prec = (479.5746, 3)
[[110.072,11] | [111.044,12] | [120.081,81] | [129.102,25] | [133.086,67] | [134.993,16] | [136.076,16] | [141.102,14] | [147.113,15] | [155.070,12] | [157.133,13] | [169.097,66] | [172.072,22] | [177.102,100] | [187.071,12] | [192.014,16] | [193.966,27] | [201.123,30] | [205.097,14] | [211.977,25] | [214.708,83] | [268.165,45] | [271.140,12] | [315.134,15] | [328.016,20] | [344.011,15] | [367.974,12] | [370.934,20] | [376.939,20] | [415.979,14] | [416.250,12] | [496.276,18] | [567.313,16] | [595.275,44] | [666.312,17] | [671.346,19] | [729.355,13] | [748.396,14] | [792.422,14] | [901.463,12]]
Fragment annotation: 120.081 Imm-F, 129.102 y1-H2O, 147.113 y1, 177.102 a2, 205.097 b2, 268.165 int PAV, 416.250 y4-CH4SO, 496.276 int PAVVE, 567.313 int PAVVEA, 595.275 y5, 666.312 y6, 901.463 y9-CH4SO
Call: GFPAVVEAADSM[Oxidation]VK
Reliability: highly likely, 90%
Not ruled out: none
PTMs: oxidation on M12
Formula: C63H101N15O21S
Mass error: +0.2 ppm
Share of listed intensity explained: 39%
Stretches of unproven order: G1-F2, P3-A8, D10-V13

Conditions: The sample material stems from Synechocystis sp. PCC 6803. Sample conditions: strain: PCC 6803 wild type; material: cells; genotype: wild type carrying rhamnose-inducible FLAG-tagged protein plasmid; medium: CD medium, high-density cultivation; time: 24 h after rhamnose induction; extract: anti-FLAG co-immunoprecipitation eluate. The peptides come from proteins digested with trypsin. For these measurements the instrument was Q Exactive HF. Fragments with a clear isotope pattern were recalculated as singly charged ions.